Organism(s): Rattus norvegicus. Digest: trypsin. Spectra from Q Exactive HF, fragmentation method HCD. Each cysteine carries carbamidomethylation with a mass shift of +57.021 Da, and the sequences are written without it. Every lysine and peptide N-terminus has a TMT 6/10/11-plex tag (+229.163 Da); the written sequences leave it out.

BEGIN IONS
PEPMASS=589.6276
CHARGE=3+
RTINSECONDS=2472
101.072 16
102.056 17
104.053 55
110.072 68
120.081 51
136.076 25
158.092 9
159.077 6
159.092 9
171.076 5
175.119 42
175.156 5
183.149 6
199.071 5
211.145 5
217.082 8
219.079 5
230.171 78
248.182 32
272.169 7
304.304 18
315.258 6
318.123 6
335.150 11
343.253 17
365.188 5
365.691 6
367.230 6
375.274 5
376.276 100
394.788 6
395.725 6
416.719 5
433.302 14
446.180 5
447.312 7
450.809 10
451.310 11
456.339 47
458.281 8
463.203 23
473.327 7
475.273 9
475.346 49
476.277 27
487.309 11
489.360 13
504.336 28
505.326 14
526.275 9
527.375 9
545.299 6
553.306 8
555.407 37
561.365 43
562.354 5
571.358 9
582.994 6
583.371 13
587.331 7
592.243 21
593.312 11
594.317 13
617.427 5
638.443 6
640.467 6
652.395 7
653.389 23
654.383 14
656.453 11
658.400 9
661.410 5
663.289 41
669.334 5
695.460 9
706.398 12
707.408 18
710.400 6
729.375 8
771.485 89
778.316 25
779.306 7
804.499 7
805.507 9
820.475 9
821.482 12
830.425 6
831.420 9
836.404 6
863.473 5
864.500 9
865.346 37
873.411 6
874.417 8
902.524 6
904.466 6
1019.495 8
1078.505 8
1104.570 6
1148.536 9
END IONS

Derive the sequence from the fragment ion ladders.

Precursor (3+) at m/z 589.6276: neutral mass 1765.861 Da.

y series, read from the C-terminus, beginning at water plus a proton (19.018):
y1 175.119: +156.101 = R
y2 335.150: +160.031 = C(+57.02)
y3 463.203: +128.053 = Q
y5 663.289: +200.086 = maybe A + E; order not shown
y6 778.316: +115.027 = D
y7 865.346: +87.030 = S
Beyond the last y ion, up to the whole peptide (MH+): 901.52 = an unassigned stretch

b-ion ladder, read starting at the N-terminus, from a single proton (1.007):
b1 343.253: +342.246 = L/I with the terminal +229.16
b2 456.339: +113.086 = L/I
b3 555.407: +99.068 = V
b4 656.453: +101.046 = T
b5 771.485: +115.032 = D
b6 902.524: +131.039 = M
b8 1104.570: +202.046 = maybe D + S; order not shown

Putting the steps together: LLVTDMSD[200.086 Da]QCR. This is not a full sequence. Mass does not tell L from I, so L stands for either.

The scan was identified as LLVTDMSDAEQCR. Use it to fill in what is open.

AE weighs 200.080, for the gap of 200.086.
Total: 1765.854 Da calculated, 1765.861 Da from the precursor.

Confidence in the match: firm
Fragment matches: 101.072 is Q immonium, 102.056 is E immonium, 104.053 is M immonium, 158.092 is y1-NH3, 175.119 is y1, 230.171 is cleaved tag, 315.258 is a1, 318.123 is y2-NH3, 335.150 is y2, 343.253 is b1, 446.180 is y3-NH3, 456.339 is b2, 463.203 is y3, 555.407 is b3, 638.443 is b4-H2O, 656.453 is b4, 663.289 is y5, 771.485 is b5, 778.316 is y6, 865.346 is y7, 902.524 is b6, 1104.570 is b8